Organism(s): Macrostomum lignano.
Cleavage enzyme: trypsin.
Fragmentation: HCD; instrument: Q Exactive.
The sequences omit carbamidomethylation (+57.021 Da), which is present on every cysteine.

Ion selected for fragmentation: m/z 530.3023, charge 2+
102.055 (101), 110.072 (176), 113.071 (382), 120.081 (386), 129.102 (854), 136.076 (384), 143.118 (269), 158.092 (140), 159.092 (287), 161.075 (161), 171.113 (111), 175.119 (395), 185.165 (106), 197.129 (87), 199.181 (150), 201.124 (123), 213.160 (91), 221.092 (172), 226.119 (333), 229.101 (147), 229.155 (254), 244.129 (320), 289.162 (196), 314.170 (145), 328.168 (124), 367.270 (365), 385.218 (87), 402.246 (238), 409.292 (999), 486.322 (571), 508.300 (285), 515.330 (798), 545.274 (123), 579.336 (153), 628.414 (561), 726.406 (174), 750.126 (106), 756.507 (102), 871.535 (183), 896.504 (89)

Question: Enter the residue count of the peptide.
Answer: It has 10 residues.

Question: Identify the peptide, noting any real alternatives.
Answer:
1) GMDKILLGGR (confidence 0.99)

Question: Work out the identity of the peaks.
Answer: 158.092 -> y1-NH3 | 161.075 -> a2 | 175.119 -> y1 | 289.162 -> y3 | 385.218 -> y4-NH3 | 402.246 -> y4 | 515.330 -> y5 | 545.274 -> b5 | 628.414 -> y6 | 756.507 -> y7 | 871.535 -> y8

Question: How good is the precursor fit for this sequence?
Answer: Error -0.6 ppm vs. calculated m/z 530.3026.

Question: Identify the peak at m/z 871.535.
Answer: m/z 871.535: y8, the last 8 residues (DKILLGGR), charge 1+.

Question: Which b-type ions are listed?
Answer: b5.